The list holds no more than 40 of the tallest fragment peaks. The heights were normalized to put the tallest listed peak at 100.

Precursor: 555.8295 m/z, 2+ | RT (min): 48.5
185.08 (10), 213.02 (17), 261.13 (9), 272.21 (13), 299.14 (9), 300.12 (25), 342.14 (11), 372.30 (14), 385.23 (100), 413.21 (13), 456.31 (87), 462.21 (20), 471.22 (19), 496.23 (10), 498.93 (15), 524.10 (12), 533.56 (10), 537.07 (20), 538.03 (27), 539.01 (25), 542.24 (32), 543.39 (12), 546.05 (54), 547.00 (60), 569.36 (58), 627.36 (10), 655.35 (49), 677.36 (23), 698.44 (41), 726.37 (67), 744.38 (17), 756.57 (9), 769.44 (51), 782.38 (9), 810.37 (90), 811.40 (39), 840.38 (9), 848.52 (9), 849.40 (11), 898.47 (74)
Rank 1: VLEAELAPIR
How sure: 99%
Modifications: none | Elemental formula: C50H87N13O15 | Calculated mass: 1109.6445 Da | Observed mass: 1109.644 Da
Labelled peaks:
385.23  y3
456.31  y4
898.47  y8
726.37  b7
547.00  parent-H2O^2+
569.36  y5
769.44  y7
655.35  b6
698.44  y6
542.24  b5
213.02  b2
413.21  b4
543.39  b5 isotope
342.14  b3
627.36  a6
185.08  a2

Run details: Protease for the digest: trypsin. The spectra come from LTQ Orbitrap Velos, and fragmentation was by CID. Fragments were measured at unit resolution, so match them within 0.5 m/z.